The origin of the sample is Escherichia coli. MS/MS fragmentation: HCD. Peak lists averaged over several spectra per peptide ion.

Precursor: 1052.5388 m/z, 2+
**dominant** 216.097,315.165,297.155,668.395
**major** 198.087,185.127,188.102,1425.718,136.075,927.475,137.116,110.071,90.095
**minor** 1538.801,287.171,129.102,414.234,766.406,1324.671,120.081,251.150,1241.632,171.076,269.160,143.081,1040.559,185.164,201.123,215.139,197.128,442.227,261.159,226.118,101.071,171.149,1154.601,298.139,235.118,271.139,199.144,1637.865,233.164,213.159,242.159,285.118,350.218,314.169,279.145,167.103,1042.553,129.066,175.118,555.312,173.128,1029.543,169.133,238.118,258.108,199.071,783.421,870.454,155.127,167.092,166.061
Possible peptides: {"NTVVIM[Carbamidomethyl]TSNLGSDLIQER[Carbamidomethyl]": "uncertain, 55%", "anything else": "uncertain, 45%"}
Fragment annotation: imm Q = 101.071; a2 = 188.102; b2-H2O = 198.087; b2-NH3 = 199.071; b2 = 216.097; a3 = 287.171; b3-H2O = 297.155; b3-NH3 = 298.139; b3 = 315.165; b4 = 414.234